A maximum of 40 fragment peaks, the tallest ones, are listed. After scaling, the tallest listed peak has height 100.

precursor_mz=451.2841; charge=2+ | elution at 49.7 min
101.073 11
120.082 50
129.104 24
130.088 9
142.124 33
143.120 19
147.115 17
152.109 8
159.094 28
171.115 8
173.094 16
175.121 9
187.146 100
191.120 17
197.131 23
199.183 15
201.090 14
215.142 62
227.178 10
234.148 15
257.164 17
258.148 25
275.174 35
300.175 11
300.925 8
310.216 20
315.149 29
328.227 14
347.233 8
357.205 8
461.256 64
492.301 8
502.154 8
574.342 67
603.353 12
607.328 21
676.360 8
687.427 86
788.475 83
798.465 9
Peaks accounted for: [(147.12, "y1 +K"), (275.17, "y2 +Q"), (461.26, "y3 +W"), (574.34, "y4 +L"), (687.43, "y5 +I"), (788.48, "y6 +T"), (215.14, "b2 +IT"), (328.23, "b3 +I"), (129.10, "y1-H2O"), (130.09, "y1-NH3"), (257.16, "y2-H2O"), (258.15, "y2-NH3"), (197.13, "b2-H2O"), (310.22, "b3-H2O"), (187.15, "a2"), (199.18, "internal-IL-CO"), (227.18, "internal-IL"), (300.18, "internal-LW"), (315.15, "internal-WQ"), (101.07, "Q immonium"), (159.09, "W immonium")]
Proposed peptides:
1. ITILWQK [0.99]
Mods: none
Error: +11.5 ppm
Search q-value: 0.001
Measured neutral mass: 900.554 Da
Order not shown by the fragments: none

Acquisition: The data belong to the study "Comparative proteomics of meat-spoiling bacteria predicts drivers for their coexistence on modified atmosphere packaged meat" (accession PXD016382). Proteins were digested with trypsin. Spectra were acquired by HCD fragmentation; the instrument was Q Exactive HF-X.